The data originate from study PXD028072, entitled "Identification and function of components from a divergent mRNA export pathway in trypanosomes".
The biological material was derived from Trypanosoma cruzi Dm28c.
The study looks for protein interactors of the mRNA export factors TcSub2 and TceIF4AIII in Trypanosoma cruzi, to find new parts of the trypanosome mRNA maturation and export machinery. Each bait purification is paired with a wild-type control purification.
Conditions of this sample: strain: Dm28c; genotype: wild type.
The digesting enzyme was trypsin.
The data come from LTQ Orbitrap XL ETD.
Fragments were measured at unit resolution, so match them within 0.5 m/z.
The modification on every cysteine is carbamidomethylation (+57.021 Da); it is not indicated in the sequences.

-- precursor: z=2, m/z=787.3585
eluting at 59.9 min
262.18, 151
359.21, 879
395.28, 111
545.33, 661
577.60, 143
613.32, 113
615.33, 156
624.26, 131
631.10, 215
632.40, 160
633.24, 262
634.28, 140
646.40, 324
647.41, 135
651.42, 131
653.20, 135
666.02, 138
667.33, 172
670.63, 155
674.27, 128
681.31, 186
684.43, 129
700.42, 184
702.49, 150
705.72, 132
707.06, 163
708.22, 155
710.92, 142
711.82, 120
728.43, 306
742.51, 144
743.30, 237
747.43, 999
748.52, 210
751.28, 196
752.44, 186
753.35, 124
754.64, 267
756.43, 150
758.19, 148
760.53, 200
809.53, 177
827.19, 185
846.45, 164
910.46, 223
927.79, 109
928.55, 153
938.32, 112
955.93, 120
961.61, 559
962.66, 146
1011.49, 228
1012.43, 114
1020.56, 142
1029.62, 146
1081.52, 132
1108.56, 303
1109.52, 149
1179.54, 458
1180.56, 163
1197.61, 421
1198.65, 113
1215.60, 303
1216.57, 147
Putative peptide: SFCAFDVTTWPSR 0.99
Modified residues: only the fixed ones
Chemical formula: C71H100N18O21S
Precursor error: -0.4 ppm
Explained intensity: 56%
Backbone bonds with an ion: 9 of 12
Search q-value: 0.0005
Assigned peaks:
* 262.18 = y_2
* 359.21 = y_3
* 545.33 = y_4
* 646.40 = y_5
* 747.43 = y_6
* 846.45 = y_7
* 961.61 = y_8
* 1108.56 = y_9
* 1179.54 = y_10
* 395.28 = b_3
* 613.32 = b_5
* 728.43 = b_6
* 928.55 = b_8
* 1029.62 = b_9
* 1215.60 = b_10
* 910.46 = b_8-H2O
* 1011.49 = b_9-H2O
* 1197.61 = b_10-H2O
* 647.41 = y_5 M+1
* 748.52 = y_6 M+1
* 962.66 = y_8 M+1
* 1012.43 = b_9-H2O M+1
* 1109.52 = y_9 M+1
* 1180.56 = y_10 M+1
* 1198.65 = b_10-H2O M+1
* 1216.57 = b_10 M+1